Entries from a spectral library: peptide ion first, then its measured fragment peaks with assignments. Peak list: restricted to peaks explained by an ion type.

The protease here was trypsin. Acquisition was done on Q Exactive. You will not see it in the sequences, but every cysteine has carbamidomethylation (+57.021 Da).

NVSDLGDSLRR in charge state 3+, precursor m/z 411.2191
112.088 / 11 = Imm-R-NH3
157.109 / 3 = y1-H2O
158.092 / 5 = y1-NH3
171.113 / 3 = int. LG
173.129 / 8 = int. SL-CO
175.072 / 6 = int. SD-CO
175.120 / 39 = y1
186.124 / 67 = a2
197.093 / 2 = b2-NH3
201.124 / 13 = int. SL
203.067 / 10 = int. SD
214.119 / 6 = b2
257.661 / 2 = y4-NH3²⁺
314.195 / 5 = y2-NH3
357.223 / 2 = int. SLR
399.734 / 4 = y7-H2O²⁺
427.279 / 4 = y3-NH3
514.313 / 12 = y4-NH3
529.273 / 3 = b10²⁺
531.335 / 86 = y4
629.341 / 8 = y5-NH3
646.362 / 6 = y5
686.360 / 31 = y6-NH3
703.378 / 37 = y6
799.443 / 2 = y7-NH3
816.470 / 100 = y7
914.482 / 3 = y8-NH3
931.496 / 9 = y8
1000.522 / 3 = y9-H2O
1018.530 / 47 = y9
Confidence in the match: 99%

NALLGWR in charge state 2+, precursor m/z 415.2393
112.087 / 6 = Imm-R-NH3
157.134 / 8 = int. AL-CO
158.093 / 90 = a2
159.092 / 20 = Imm-W
169.061 / 5 = b2-NH3
175.120 / 49 = y1
185.129 / 2 = int. AL
186.088 / 34 = b2
187.089 / 2 = b2 M+1
199.181 / 9 = int. LL-CO
216.113 / 11 = int. GW-CO
227.176 / 5 = int. LL
244.109 / 23 = int. GW
281.162 / 6 = b3-H2O
282.143 / 8 = b3-NH3
284.197 / 3 = int. LLG
299.174 / 22 = b3
344.172 / 13 = y2-NH3
361.198 / 6 = y2
401.194 / 13 = y3-NH3
418.221 / 68 = y3
514.278 / 11 = y4-NH3
531.305 / 100 = y4
627.358 / 2 = y5-NH3
644.390 / 64 = y5
715.430 / 12 = y6
Confidence in the match: 99%